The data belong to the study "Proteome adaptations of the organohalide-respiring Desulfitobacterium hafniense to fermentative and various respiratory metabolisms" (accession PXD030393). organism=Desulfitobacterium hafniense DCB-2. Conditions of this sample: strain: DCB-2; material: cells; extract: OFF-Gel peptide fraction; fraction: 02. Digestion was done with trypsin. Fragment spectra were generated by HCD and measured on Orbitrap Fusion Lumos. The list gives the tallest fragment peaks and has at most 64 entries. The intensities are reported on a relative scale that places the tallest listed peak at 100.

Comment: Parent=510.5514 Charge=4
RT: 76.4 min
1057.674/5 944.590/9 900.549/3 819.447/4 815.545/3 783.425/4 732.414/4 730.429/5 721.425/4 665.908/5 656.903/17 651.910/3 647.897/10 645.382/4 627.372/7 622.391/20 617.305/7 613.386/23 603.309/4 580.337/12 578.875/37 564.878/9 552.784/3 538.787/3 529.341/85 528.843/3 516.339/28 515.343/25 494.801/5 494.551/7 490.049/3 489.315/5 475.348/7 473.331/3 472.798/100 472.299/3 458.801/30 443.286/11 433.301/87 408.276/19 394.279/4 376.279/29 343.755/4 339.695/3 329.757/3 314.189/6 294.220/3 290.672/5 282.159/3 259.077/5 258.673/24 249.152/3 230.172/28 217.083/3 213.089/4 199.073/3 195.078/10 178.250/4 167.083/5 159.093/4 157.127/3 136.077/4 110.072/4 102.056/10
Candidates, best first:
- [TMT6plex]-K[TMT6plex]VEELVSSEM[Oxidation]GK[TMT6plex] (0.99)
PTMs: a TMT 6/10/11-plex tag on the N-terminus, a TMT 6/10/11-plex tag on K1, oxidation on M10 and a TMT 6/10/11-plex tag on K12; Formula: C80[13C]12H158N17[15N]3O28S; Share of listed intensity explained: 75%; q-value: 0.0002; Protein's organism: Desulfitobacterium hafniense; Observed mass: 2038.176 Da; Residues the ladder does not order: none
Fragment annotation:
mz,ion
102.056,Imm-E
199.073,internal SE-H2O
217.083,internal SE
230.172,intact tag
258.673,y3-CH4SO++
282.159,y3-NH3++
290.672,y3++
294.220,b1++
343.755,b2++
376.279,y1
408.276,b3++
433.301,y2
472.798,b4++
494.551,precursor-CH4SO++++
494.801,precursor-CH4SO++++ 13C
516.339,y3-CH4SO
529.341,b5++
578.875,b6++
580.337,y3
613.386,b7-H2O++
622.391,b7++
645.382,y4-CH4SO
656.903,b8-H2O++
665.908,b8++
721.425,b9-H2O++
730.429,b9++
732.414,y5-CH4SO
815.545,b3
819.447,y6-CH4SO
944.590,b4
1057.674,b5